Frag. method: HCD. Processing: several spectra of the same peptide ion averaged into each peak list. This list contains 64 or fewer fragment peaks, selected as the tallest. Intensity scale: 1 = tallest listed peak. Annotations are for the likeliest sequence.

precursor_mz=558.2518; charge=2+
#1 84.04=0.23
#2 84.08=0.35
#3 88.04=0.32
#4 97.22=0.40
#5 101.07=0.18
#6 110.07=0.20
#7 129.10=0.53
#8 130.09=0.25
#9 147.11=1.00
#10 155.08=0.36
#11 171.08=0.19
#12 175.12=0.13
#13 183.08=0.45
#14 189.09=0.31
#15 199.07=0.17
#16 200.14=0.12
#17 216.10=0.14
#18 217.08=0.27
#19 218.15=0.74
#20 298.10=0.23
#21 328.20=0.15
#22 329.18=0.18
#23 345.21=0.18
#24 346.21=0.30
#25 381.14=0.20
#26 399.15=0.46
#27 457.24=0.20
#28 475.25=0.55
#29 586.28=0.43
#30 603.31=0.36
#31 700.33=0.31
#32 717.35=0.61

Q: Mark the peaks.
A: 147.11 y1 | 218.15 y2 | 346.21 y3 | 475.25 y4 | 603.31 y5 | 717.35 y6 | 183.08 b2 | 298.10 b3 | 399.15 b4 | 129.10 y1-18 | 130.09 y1-17 | 200.14 y2-18 | 328.20 y3-18 | 329.18 y3-17 | 457.24 y4-18 | 586.28 y5-17 | 700.33 y6-17 | 381.14 b4-18 | 84.04 a1 | 155.08 a2 | 189.09 int. DT-28 | 199.07 int. DT-18 | 216.10 int. TN | 217.08 int. DT | 84.08 Imm-K-17 | 88.04 Imm-D | 101.07 Imm-Q

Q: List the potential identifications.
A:
1. Q[-17.0265]ADTNQEQAK - 0.99